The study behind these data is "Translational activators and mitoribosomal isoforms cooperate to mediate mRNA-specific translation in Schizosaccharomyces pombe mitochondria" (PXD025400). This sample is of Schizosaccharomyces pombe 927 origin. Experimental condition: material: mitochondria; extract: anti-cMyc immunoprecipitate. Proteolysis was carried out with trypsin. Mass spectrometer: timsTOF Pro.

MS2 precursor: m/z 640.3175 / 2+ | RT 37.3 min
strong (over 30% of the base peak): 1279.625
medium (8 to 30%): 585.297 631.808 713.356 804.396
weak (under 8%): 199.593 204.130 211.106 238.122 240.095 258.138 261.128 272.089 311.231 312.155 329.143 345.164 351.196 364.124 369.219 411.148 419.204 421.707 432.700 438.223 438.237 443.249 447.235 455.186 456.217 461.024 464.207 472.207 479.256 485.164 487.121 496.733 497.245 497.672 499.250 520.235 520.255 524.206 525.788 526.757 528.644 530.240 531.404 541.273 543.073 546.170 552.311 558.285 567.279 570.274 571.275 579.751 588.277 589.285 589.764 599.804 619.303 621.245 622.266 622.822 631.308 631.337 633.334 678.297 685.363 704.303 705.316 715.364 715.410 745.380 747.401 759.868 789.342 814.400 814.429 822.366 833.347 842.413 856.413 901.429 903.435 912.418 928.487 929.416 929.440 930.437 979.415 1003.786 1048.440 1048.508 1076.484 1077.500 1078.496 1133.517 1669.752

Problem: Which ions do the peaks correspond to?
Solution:
| m/z | ion |
|---|---|
| 204.13 | y2 |
| 351.20 | y3 |
| 421.71 | b7^2 |
| 438.24 | y4 |
| 455.19 | b4-17 |
| 456.22 | b8-18^2 |
| 472.21 | b4 |
| 530.24 | b9-17^2 |
| 567.28 | y5 |
| 585.30 | b5 |
| 631.31 | precursor-18^2 |
| 631.81 | precursor-17^2 |
| 678.30 | y6-17 |
| 685.36 | a6 |
| 713.36 | b6 |
| 814.40 | a7 |
| 842.41 | b7 |
| 901.43 | a8 |
| 912.42 | b8-17 |
| 929.44 | b8 |
| 1048.51 | a9 |
| 1076.48 | b9 |
| 1133.52 | b10 |
| 1279.63 | precursor |

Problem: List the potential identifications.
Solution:
  REEGLQESFGK (confidence 0.99)

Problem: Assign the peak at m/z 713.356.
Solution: The annotation at m/z 713.356 is b6, which stands for the first 6 residues (REEGLQ), charge 1+.

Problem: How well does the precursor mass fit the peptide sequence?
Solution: Theory gives m/z 640.3175; the error is then 0.0 ppm.

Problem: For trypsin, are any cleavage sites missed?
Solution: Missed after R1; count 1.